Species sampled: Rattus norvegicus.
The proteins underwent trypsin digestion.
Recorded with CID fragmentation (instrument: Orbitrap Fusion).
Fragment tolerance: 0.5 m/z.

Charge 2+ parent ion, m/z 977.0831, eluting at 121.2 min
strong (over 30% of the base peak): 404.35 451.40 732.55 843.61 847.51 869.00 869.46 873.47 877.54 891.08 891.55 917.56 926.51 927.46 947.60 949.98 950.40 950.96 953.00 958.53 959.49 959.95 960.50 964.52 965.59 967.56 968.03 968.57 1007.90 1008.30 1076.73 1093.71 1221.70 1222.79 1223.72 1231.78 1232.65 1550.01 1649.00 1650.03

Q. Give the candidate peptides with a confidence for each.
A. {"[iTRAQ8plex]-VVNLFSEQPLAK[iTRAQ8plex]": "secure"}

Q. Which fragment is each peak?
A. y4 732.55, b8 1221.70, y1 451.40, b8 isotope 1222.79, y8 1223.72, b5 877.54, y7 1076.73, b6 964.52, b1 404.35, y11 1550.01, b7 1093.71, precursor-H2O 2+ 968.03

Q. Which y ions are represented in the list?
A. y1, y4, y7, y8 and y11.

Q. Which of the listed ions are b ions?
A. b1, b5, b6, b7 and b8.

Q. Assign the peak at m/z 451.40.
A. The ion y1 gives the peak at m/z 451.40; it corresponds to the last residue (K), charge 1+.

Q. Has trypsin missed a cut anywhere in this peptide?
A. It has none.